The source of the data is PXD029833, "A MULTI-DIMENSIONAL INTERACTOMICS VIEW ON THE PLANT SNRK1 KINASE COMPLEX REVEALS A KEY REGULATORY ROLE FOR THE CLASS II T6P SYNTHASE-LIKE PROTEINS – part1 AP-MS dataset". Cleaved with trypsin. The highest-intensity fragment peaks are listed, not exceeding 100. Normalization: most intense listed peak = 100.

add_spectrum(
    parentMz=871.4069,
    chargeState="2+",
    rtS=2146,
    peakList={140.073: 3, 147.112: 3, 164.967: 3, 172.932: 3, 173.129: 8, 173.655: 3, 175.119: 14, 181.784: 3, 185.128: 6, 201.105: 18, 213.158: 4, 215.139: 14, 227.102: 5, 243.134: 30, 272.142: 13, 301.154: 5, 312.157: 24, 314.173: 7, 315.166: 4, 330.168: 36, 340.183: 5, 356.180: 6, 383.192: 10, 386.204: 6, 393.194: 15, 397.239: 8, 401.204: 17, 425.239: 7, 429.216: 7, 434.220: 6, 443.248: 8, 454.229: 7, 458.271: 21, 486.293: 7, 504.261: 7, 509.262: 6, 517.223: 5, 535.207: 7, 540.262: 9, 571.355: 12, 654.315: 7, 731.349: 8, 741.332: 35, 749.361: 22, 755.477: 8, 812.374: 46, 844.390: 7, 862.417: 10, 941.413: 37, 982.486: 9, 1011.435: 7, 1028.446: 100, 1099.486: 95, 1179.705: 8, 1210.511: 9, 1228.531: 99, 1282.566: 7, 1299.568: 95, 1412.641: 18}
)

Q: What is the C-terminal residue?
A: R (arginine).

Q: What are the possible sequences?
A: LESLAEASEASNFSMR, probability 99%

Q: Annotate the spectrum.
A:
y1+	175.119
int(LA)	185.128
a2+	215.139
b2+	243.134
b3-H2O+	312.157
int(LAE)	314.173
b3+	330.168
y3+	393.194
int(ESLA)	401.204
b4-H2O+	425.239
b4+	443.248
y4+	540.262
y5+	654.315
y6+	741.332
y7+	812.374
y8+	941.413
y9-NH3+	1011.435
y9+	1028.446
y10+	1099.486
y11-H2O+	1210.511
y11+	1228.531
y12+	1299.568
y13+	1412.641

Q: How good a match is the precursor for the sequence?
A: Against the calculated m/z of 871.4067, the error is +0.2 ppm.

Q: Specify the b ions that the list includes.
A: b2, b3 and b4.

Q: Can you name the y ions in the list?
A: y1, y3, y4, y5, y6, y7, y8, y9, y10, y11, y12 and y13.